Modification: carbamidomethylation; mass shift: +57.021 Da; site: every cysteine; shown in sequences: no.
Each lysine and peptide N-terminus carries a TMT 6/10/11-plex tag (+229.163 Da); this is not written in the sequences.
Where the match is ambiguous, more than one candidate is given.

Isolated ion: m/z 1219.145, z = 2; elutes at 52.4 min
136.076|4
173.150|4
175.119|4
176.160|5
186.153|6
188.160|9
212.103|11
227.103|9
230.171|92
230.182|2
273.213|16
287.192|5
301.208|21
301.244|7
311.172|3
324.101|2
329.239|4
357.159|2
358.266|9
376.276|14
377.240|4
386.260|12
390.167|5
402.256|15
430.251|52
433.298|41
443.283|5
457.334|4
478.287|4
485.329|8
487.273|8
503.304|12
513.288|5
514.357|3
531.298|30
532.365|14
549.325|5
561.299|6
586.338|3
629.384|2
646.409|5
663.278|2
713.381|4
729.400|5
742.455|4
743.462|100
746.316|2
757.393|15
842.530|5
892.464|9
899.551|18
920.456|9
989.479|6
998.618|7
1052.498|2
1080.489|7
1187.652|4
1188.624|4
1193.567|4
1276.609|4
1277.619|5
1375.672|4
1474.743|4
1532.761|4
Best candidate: AETPEYCIM[Oxidation]VVGVPNVGK [0.99]
Modifications: oxidation on M9
Elemental formula: C102[13C]8H179N23[15N]2O32S2
Bond coverage: 15 of 17
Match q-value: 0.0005
From protein: Mitochondrial ribosome-associated GTPase 1 (Mtg1, Q8R2R6)
Taxon: Mus musculus
Precursor neutral mass: 2436.275 Da
Assigned peaks: 136.076 [immonium Y], 212.103 [int(PN)], 227.103 [int(PE)], 230.171 [intact tag], 273.213 [a1], 301.208 [b1], 311.172 [int(VPN)], 324.101 [int(YC)], 358.266 [y1-H2O], 376.276 [y1], 390.167 [int(PEY)], 402.256 [a2], 430.251 [b2], 433.298 [y2], 503.304 [a3], 513.288 [b3-H2O], 514.357 [y3-H2O], 531.298 [b3], 532.365 [y3], 629.384 [y4-NH3], 646.409 [y4], 663.278 [int(PEYCI)], 729.400 [a5], 743.462 [y5], 757.393 [b5], 842.530 [y6], 892.464 [a6], 899.551 [y7], 920.456 [b6], 998.618 [y8], 1052.498 [a7], 1080.489 [b7], 1193.567 [b8], 1276.609 [b9-CH4SO], 1277.619 [b9-CH4SO isotope], 1375.672 [b10-CH4SO], 1474.743 [b11-CH4SO]

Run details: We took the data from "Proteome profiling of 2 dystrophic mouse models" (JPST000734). The sample under study is from Mus musculus. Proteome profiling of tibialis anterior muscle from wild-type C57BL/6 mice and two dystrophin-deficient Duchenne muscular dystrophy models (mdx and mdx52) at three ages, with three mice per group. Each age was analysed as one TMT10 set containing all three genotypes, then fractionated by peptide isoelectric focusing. Sample conditions: strain: C57BL/6 background; material: tibialis anterior muscle; health: mixed: healthy and Duchenne muscular dystrophy models; multiplexed genotypes: wild type, mdx, mdx52 (3 mice each); fraction: IEF fraction 49. Enzyme used for proteolysis: trypsin. Setup: Q Exactive, HCD.